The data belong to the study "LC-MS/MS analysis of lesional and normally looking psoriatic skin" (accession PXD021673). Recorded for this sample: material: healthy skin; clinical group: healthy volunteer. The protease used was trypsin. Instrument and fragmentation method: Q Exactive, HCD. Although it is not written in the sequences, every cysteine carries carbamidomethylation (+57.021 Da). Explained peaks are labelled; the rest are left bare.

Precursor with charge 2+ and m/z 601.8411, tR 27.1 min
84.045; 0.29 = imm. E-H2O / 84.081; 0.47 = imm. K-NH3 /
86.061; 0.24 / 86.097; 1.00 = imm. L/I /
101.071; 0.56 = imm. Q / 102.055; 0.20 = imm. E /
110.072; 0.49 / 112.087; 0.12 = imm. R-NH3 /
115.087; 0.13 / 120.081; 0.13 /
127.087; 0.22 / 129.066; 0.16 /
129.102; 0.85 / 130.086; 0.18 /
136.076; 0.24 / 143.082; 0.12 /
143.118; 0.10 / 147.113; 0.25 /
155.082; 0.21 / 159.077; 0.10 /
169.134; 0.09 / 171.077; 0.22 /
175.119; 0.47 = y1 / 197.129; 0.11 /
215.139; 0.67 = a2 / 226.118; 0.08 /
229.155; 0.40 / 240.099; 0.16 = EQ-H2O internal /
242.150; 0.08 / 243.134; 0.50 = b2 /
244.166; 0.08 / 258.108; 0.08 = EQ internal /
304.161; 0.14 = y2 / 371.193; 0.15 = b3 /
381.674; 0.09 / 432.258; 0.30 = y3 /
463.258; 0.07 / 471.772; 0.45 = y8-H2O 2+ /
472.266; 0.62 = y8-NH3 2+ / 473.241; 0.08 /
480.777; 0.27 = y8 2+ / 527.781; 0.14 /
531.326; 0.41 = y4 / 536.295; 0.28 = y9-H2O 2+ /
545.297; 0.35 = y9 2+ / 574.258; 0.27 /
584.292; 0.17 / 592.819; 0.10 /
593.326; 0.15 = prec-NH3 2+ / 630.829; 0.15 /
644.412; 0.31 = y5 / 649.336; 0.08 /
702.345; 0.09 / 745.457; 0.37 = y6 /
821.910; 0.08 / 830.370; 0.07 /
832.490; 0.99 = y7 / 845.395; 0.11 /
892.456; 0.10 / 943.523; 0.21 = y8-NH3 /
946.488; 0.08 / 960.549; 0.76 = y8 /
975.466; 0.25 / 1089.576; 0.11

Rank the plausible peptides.
LEQSTIVKER, probability 99%

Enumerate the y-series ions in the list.
y1, y2, y3, y4, y5, y6, y7, y8 and y9.

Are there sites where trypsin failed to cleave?
1 altogether: after K8.